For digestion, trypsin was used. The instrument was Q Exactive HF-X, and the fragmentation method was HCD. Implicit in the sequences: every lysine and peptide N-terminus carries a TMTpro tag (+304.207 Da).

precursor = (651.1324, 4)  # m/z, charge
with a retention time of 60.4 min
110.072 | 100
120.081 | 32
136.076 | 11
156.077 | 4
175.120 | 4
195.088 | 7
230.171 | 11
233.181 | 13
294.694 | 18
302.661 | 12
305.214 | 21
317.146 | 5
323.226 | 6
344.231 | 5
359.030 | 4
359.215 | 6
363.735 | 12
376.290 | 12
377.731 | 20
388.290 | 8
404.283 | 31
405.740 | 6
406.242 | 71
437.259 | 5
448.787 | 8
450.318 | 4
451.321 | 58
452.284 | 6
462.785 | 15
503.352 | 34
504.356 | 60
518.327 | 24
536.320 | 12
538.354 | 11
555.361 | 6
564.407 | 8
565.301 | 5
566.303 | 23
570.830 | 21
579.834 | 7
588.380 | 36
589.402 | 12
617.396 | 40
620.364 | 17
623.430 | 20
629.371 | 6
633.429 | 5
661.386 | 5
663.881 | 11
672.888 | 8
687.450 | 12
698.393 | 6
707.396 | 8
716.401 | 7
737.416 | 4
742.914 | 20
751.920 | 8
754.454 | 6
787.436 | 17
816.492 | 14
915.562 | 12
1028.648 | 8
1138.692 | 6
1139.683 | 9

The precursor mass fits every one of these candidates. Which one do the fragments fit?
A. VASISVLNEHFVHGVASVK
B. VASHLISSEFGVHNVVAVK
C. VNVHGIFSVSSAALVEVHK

C. Matched fragment ions of the b and y series: 2 for A, 2 for B and 22 for C.

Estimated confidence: high
Matched peaks:
y1	451.321
y2	588.380
y2++	294.694
y3	687.450
y3++	344.231
y4	816.492
y5	915.562
y6	1028.648
b1	404.283
b2	518.327
b3	617.396
b4	754.454
b4++	377.731
b5++	406.242
b6++	462.785
b7++	536.320
b8++	579.834
b9++	629.371
b10++	672.888
b11++	716.401
b12++	751.920
b13++	787.436
b8-H2O++	570.830
b9-H2O++	620.364
b10-H2O++	663.881
b11-H2O++	707.396
b12-H2O++	742.914
a1	376.290
a3	589.402
int. HG	195.088
int. SSAA	317.146
H immonium	110.072
F immonium	120.081
whole tag	305.214